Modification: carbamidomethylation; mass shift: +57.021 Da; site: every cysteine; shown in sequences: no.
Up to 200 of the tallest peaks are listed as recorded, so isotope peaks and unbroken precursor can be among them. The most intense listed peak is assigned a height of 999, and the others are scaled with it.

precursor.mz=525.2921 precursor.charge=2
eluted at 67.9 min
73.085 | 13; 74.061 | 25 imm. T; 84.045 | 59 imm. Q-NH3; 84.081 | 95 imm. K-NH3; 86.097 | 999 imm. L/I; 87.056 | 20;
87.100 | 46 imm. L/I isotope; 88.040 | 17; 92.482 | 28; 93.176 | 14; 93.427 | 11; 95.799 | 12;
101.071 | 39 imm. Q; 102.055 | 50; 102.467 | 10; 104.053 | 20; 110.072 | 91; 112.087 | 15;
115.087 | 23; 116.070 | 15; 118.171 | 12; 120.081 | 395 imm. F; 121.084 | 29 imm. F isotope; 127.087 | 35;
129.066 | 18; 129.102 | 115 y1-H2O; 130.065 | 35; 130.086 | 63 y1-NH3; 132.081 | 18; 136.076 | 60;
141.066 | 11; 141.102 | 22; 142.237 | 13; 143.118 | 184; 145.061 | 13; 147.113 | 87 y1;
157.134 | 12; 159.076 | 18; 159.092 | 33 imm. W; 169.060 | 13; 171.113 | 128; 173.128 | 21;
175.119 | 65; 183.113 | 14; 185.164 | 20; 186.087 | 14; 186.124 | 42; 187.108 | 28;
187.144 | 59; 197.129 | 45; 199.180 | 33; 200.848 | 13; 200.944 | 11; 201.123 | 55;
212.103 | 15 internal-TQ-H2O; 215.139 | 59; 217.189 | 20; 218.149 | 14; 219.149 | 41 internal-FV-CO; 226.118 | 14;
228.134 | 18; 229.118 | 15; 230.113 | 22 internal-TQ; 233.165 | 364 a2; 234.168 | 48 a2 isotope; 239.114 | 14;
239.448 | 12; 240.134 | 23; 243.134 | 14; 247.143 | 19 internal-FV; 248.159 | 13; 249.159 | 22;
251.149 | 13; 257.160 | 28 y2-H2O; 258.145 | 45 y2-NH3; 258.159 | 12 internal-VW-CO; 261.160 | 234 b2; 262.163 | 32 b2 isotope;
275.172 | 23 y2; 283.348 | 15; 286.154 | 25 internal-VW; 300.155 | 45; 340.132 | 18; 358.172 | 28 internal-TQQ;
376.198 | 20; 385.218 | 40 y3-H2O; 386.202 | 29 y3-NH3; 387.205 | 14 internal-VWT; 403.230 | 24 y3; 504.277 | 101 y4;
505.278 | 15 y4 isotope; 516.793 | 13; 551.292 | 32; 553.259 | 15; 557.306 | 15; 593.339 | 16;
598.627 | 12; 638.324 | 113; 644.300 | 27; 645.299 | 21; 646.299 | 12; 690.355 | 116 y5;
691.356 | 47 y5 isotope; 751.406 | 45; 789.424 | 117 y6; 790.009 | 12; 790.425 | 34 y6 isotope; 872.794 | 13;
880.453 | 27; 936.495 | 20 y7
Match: IFVWTQQK
Estimated probability: 0.99
PTMs: none
Chemical formula: C51H76N12O12
Calculated monoisotopic mass: 1048.5706 Da
Precursor mass error: -0.9 ppm
Matched intensity: 63%
Bonds covered: 7 of 7
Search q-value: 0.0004
Observed mass: 1048.570 Da
Order not shown by the fragments: none

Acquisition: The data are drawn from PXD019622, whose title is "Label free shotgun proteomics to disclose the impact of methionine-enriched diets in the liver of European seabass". Taxon: Dicentrarchus labrax. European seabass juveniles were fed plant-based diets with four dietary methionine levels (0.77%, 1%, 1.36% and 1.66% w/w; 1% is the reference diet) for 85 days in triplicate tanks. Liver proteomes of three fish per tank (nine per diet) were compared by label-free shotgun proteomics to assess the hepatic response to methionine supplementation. Enzyme: trypsin. Instrument = Q Exactive.